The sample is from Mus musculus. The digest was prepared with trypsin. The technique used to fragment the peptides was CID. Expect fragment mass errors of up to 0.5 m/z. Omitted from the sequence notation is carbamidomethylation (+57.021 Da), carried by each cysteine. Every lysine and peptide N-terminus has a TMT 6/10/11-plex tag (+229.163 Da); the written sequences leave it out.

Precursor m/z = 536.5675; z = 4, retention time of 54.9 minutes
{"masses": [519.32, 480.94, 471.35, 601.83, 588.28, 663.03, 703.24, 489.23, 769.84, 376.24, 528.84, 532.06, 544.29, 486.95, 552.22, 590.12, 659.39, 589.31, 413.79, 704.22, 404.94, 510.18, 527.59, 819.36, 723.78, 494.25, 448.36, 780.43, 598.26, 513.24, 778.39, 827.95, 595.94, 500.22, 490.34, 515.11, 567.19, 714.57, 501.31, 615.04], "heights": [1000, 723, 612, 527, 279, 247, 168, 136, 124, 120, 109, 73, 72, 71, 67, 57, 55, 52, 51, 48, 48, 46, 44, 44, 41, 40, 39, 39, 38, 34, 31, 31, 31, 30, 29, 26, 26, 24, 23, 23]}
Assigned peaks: 376.24 is y1; 489.23 is y2; 588.28 is y3; 703.24 is y4; 544.29 is y7²⁺; 601.83 is y8²⁺; 659.39 is y9²⁺; 723.78 is y10²⁺; 780.43 is y11²⁺; 528.84 is b7²⁺; 663.03 is b9²⁺; 480.94 is b10³⁺; 778.39 is b11²⁺; 519.32 is b11³⁺; 827.95 is b12²⁺; 471.35 is b6²⁺ or y2-H2O; 769.84 is b11-NH3²⁺ or b11-H2O²⁺; 490.34 is y2 iso1; 589.31 is y3 iso1; 704.22 is y4 iso1
Best candidate: RVVIEDDRIDDVLK, probability 99%
PTMs: only the fixed ones
Molecular formula: C88[13C]8H165N23[15N]2O29
Precursor mass error: -0.2 ppm
Share of listed intensity explained: 84%
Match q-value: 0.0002
Neutral mass: 2142.241 Da